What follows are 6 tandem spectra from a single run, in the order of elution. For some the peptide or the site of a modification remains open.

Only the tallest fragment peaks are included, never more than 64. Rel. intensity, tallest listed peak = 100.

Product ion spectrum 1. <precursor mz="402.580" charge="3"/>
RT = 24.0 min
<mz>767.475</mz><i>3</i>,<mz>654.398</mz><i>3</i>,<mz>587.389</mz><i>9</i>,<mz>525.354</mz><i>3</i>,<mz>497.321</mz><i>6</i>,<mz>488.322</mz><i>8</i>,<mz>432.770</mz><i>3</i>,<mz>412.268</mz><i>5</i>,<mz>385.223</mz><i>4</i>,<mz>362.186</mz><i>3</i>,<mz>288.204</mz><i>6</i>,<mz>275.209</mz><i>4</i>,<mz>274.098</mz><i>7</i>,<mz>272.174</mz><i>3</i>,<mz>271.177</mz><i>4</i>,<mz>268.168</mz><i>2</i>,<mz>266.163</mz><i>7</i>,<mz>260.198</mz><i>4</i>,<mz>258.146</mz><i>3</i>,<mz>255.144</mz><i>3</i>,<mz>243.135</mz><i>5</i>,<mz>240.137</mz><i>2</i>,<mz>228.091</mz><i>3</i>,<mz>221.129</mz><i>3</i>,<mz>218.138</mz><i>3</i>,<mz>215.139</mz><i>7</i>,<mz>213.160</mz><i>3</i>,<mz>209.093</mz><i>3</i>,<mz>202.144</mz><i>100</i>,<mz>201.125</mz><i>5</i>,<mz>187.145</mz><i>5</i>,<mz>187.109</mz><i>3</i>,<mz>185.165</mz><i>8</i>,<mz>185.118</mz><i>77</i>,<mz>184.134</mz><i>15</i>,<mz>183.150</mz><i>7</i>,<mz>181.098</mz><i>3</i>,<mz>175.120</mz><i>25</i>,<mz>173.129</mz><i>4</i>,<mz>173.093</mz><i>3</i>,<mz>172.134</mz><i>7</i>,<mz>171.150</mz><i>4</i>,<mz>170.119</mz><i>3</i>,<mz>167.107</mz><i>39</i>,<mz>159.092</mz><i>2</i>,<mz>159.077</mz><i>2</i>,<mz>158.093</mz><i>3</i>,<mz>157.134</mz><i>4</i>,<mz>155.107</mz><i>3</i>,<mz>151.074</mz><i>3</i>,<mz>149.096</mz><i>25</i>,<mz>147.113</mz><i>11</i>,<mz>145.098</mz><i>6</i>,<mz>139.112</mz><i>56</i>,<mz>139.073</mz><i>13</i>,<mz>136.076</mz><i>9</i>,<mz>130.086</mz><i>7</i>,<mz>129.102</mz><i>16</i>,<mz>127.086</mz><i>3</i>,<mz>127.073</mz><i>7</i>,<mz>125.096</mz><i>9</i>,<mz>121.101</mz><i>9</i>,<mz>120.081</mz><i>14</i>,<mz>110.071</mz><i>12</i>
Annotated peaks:
y(1)+ 147.113
y(2)+ 275.209
y(3)+ 412.268
y(4)+ 525.354
y(5)+ 654.398
y(6)+ 767.475
y(7)++ 432.770
b(2)+ 213.160
y(1)-H2O+ 129.102
y(1)-NH3+ 130.086
a(2)+ 185.165
imm. H 110.071
Best candidate: VLEPIEIHKK
Estimated confidence: 90%
Could also be: none in contention
Calculated mass: 1204.7180 Da
Backbone bonds with an ion: 8 of 9
Protein match: Eukaryotic translation initiation factor 3 subunit L (eIF3l, Q9VTU4)
Protein positions: 264-273

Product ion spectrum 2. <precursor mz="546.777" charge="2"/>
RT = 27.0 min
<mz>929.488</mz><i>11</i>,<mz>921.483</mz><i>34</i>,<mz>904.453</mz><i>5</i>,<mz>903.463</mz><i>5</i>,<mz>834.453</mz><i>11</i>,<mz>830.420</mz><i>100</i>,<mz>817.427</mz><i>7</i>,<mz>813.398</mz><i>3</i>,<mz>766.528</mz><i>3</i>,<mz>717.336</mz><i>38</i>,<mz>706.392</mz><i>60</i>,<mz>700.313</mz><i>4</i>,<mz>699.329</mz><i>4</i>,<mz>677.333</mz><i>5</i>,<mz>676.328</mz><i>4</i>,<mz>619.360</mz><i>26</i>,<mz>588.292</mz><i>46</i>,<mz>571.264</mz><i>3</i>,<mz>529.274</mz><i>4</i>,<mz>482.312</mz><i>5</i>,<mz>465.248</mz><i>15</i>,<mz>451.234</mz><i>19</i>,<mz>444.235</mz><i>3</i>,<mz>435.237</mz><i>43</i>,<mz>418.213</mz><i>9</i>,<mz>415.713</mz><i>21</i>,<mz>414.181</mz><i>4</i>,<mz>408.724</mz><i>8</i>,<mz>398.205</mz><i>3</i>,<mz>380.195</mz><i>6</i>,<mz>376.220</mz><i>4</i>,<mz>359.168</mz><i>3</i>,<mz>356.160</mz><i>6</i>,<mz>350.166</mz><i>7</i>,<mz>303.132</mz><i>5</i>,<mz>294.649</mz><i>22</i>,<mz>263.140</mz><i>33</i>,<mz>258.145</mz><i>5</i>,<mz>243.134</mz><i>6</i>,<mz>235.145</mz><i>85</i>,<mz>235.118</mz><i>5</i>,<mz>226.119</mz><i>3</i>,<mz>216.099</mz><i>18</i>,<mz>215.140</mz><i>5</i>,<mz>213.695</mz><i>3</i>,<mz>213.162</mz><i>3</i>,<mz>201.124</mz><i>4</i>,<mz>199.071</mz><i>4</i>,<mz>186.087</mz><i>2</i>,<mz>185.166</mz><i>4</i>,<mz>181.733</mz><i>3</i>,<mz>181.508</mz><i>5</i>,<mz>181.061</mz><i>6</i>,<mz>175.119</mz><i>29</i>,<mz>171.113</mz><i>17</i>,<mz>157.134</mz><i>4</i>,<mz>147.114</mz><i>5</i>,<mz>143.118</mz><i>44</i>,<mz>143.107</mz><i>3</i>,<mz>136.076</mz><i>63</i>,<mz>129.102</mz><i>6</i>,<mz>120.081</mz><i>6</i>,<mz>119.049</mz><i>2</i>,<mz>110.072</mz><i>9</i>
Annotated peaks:
y(1)+ 175.119
y(3)+ 451.234
y(4)+ 588.292
y(4)++ 294.649
y(5)+ 717.336
y(5)++ 359.168
y(6)+ 830.420
y(6)++ 415.713
y(7)+ 929.488
y(7)++ 465.248
b(2)+ 263.140
b(3)+ 376.220
y(4)-NH3+ 571.264
y(5)-H2O+ 699.329
y(5)-NH3+ 700.313
y(5)-H2O++ 350.166
y(6)-NH3+ 813.398
a(2)+ 235.145
internal VL-CO 185.166
internal VL 213.162
internal LE-CO 215.140
internal LE 243.134
internal LEH 380.195
internal EHF 414.181
imm. H 110.072
imm. F 120.081
imm. Y 136.076
Best candidate: YVLEHFER
Estimated confidence: 99%
Could also be: none in contention
Calculated mass: 1091.5400 Da
Backbone bonds with an ion: 6 of 7
Protein match: FI07923p (Karybeta3, Q9VN44)
Protein positions: 801-808

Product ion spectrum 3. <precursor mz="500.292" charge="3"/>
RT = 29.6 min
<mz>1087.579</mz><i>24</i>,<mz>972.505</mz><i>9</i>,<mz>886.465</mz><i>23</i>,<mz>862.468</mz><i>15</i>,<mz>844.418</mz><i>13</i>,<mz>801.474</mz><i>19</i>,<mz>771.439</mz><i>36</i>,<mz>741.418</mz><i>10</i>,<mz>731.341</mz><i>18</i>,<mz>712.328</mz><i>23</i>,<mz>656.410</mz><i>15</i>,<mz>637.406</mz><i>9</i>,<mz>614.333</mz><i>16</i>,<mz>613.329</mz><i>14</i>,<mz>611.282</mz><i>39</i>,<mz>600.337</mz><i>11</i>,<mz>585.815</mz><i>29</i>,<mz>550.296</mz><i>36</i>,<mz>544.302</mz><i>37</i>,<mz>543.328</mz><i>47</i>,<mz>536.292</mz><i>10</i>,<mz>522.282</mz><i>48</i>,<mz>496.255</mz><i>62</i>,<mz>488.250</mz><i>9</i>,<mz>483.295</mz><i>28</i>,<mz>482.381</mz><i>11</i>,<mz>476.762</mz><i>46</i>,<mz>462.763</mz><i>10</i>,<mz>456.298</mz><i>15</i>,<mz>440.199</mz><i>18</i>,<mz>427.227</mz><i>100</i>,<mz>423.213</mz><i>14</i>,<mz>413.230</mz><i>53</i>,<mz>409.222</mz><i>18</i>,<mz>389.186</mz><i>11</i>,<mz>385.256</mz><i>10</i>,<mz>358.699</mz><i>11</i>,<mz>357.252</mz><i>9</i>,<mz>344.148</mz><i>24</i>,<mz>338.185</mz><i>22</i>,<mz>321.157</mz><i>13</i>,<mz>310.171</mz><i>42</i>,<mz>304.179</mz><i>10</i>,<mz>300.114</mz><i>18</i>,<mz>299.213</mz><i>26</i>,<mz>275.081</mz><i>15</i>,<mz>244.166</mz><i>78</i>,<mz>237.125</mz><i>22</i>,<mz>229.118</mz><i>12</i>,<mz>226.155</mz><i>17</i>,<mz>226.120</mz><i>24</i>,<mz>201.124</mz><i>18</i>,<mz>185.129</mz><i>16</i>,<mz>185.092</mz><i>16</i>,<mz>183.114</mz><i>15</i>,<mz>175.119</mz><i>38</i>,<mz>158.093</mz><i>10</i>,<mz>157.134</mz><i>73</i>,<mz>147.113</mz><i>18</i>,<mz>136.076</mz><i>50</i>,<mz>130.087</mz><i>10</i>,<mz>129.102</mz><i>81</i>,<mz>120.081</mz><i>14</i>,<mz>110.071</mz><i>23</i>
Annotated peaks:
y(1)+ 147.113
y(2)+ 244.166
y(3)+ 357.252
y(5)+ 600.337
y(7)+ 862.468
y(9)+ 1087.579
y(9)++ 544.302
b(2)+ 185.129
b(6)+ 637.406
y(1)-H2O+ 129.102
y(1)-NH3+ 130.087
y(2)-H2O+ 226.155
y(8)-H2O+ 972.505
a(2)+ 157.134
internal PQY 389.186
internal PQYV 488.250
internal PQYVDQ 731.341
imm. Y 136.076
Best candidate: ALVKPQYVDQIPK
Estimated confidence: 99%
Could also be: none in contention
Calculated mass: 1497.8555 Da
Backbone bonds with an ion: 7 of 12
Protein match: Protein Pixie (pix, Q9VSS1)
Protein positions: 174-186
Likely interfering peptide: RHEVPPHVFAITDSAYR/4 at m/z 499.51, with y(1)+ 175.119, y(2)+ 338.185, y(3)+ 409.222, b(3)+ 423.213, y(4)+ 496.255, b(4)+ 522.282, y(5)+ 611.282, y(6)+ 712.328

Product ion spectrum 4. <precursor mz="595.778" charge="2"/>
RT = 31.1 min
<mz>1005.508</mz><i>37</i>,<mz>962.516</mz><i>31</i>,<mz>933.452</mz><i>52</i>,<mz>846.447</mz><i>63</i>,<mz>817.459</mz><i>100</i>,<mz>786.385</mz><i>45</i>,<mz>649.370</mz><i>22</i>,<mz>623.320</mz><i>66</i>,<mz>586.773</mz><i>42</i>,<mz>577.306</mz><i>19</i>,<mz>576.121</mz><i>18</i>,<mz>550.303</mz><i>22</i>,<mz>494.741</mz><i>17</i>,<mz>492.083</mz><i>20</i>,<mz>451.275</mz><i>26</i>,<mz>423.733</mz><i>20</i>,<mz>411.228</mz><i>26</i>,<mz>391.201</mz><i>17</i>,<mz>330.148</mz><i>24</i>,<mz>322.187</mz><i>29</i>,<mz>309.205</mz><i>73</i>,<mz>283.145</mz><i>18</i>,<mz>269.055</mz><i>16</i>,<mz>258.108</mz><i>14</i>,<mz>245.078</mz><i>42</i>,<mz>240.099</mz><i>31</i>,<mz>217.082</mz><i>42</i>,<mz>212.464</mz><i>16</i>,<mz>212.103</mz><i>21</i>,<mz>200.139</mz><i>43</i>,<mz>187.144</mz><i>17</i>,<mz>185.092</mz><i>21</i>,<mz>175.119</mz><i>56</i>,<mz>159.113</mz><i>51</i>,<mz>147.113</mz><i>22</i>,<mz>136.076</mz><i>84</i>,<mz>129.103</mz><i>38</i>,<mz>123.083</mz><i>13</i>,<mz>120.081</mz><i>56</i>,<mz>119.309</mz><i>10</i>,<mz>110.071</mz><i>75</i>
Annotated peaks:
y(1)+ 175.119
y(3)+ 451.275
y(5)+ 623.320
y(6)+ 786.385
y(7)+ 933.452
b(2)+ 258.108
b(2)-H2O+ 240.099
p-H2O++ 586.773
imm. F 120.081
imm. Y 136.076
Best candidate: QEFYGDLYR
Estimated confidence: 99%
Could also be: none in contention
Calculated mass: 1189.5404 Da
Backbone bonds with an ion: 5 of 8
Protein match: Protein penguin (peng, O61345)
Protein positions: 274-282

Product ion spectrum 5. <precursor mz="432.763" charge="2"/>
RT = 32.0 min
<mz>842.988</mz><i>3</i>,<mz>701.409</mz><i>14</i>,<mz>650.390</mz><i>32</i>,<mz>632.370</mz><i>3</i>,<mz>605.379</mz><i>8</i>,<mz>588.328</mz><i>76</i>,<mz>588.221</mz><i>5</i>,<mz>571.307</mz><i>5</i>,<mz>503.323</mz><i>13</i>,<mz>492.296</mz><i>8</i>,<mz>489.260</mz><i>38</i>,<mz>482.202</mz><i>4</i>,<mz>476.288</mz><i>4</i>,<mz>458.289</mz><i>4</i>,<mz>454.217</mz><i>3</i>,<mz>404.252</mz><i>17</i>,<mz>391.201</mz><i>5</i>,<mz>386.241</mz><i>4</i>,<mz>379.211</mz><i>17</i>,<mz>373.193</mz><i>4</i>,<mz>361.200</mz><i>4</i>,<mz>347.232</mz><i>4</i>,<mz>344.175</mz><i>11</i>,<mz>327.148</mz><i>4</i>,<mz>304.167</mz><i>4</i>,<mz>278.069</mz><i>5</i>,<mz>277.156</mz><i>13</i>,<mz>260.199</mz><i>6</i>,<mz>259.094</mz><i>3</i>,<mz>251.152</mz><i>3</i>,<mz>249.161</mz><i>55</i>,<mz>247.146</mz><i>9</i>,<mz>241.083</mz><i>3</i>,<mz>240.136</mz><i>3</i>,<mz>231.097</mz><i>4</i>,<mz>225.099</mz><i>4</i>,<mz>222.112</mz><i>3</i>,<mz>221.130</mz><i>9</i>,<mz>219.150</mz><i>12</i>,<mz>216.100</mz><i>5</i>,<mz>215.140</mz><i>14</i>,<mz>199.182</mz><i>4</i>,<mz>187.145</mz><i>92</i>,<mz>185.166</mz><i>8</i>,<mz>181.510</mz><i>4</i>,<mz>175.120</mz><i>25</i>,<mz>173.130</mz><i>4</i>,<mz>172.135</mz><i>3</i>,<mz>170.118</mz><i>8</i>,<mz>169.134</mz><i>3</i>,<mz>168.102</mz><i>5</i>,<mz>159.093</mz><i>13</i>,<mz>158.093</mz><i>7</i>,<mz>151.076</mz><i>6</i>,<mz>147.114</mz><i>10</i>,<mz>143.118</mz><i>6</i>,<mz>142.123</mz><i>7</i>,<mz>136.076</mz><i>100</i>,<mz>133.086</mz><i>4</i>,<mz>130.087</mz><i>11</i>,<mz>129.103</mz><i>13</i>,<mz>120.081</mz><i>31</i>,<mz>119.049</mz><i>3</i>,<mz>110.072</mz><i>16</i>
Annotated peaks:
y(1)+ 147.114
y(2)+ 260.199
y(3)+ 347.232
y(4)+ 404.252
y(5)+ 503.323
y(6)+ 650.390
b(2)+ 215.140
y(1)-H2O+ 129.103
y(1)-NH3+ 130.087
y(4)-H2O+ 386.241
a(2)+ 187.145
internal FVG 304.167
internal FVGS 391.201
imm. F 120.081
Best candidate: TIFVGSLK
Estimated confidence: 99%
Could also be: none in contention
Calculated mass: 863.5117 Da
Backbone bonds with an ion: 6 of 7

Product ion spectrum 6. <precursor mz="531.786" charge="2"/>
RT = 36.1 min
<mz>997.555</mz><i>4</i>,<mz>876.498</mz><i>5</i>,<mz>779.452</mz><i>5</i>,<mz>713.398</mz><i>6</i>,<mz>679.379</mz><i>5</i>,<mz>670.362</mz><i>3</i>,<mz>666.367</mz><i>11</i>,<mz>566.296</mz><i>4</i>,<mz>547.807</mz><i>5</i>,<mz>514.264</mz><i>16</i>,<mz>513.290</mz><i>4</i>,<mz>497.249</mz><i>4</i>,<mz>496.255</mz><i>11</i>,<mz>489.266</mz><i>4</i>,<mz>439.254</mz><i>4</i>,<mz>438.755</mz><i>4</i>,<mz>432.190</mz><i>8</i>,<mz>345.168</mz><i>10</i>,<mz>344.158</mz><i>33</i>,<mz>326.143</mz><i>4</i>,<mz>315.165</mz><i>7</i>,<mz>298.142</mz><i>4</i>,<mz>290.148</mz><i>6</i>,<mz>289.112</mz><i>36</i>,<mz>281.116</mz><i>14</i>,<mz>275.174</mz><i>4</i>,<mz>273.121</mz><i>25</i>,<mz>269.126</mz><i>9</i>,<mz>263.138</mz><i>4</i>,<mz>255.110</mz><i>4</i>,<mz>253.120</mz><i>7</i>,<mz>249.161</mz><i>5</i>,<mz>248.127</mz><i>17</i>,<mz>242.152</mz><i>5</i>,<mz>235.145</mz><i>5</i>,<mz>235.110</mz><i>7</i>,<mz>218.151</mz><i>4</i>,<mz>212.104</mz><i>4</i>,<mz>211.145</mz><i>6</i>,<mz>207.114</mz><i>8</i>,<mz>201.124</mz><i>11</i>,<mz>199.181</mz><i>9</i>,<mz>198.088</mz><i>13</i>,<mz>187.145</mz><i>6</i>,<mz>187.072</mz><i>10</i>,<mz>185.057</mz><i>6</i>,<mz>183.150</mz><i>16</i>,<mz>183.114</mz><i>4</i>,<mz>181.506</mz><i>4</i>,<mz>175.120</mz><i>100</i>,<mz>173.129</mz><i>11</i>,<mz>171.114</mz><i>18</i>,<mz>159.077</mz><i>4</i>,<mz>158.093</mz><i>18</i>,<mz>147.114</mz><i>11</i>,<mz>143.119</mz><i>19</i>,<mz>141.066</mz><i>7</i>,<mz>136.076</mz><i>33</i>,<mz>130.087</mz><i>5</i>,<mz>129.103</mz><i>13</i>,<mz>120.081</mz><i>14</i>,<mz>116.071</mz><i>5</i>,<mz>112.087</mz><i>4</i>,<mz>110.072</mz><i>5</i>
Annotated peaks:
y(1)+ 147.114
y(2)+ 275.174
y(5)+ 666.367
y(6)+ 779.452
y(7)+ 876.498
y(7)++ 438.755
b(2)+ 187.072
y(1)-H2O+ 129.103
y(1)-NH3+ 130.087
a(2)+ 159.077
imm. F 120.081
y(7)++ isotope 439.254
Best candidate: ADPILMFQK
Estimated confidence: 80%
Could also be: ADPLIMFQK (prob. 10%)
The sequence fits with Ile and with Leu.

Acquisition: organism=Drosophila melanogaster. The study asks how the ER protein Gore-tex/Osiris23 (Gox) drives nanopore formation in Drosophila olfactory hair cuticle through ER-phagy and endocytosis. Affinity purification mass spectrometry of tagged Gox expressed in S2 cells was used to find interacting proteins, and a PTM analysis mapped Gox ubiquitination sites. S2 cells transfected with HA- or Flag-tagged Gox; RIPA lysis; immunoprecipitation with antibody magnetic beads; digestion; nanoLC C18 with LTQ-Orbitrap Velos Pro (CID, experiment 1) or Orbitrap Eclipse with Aurora column (HCD, experiments 2-3), data-dependent. Experimental condition: strain: Schneider 2 (S2) cells; material: cultured cells; medium: Sf-900II serum-free medium. Protein cleavage by trypsin.